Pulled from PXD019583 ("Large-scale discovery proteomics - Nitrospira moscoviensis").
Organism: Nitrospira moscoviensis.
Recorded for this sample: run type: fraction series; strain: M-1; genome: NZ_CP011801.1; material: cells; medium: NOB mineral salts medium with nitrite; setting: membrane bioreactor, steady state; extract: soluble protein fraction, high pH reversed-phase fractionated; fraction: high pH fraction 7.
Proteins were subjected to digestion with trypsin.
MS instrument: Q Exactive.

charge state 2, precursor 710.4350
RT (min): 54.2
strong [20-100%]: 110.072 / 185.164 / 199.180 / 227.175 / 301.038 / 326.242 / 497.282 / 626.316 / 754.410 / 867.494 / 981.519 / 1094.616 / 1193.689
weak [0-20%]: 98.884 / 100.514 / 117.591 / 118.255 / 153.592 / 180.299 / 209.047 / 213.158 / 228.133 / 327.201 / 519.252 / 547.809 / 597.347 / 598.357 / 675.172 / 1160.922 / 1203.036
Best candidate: LLVLNLKEPGAPR
Confidence: 0.99
Modifications: none
Monoisotopic mass: 1418.8609 Da
Mass error: -3.9 ppm
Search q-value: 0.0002
From protein: NAD-dependent aldehyde dehydrogenase (NITMOv2_4299, A0A0K2GIB6)
Species: Nitrospira moscoviensis
Peak annotations: 185.16 -> int LV-CO, 199.18 -> a2, 213.16 -> int LV, 227.18 -> b2, 228.13 -> int LN, 326.24 -> b3, 327.20 -> int VLN, 497.28 -> y5, 547.81 -> y10++, 597.35 -> y11++, 626.32 -> y6, 754.41 -> y7, 867.49 -> y8, 981.52 -> y9, 1094.62 -> y10, 1193.69 -> y11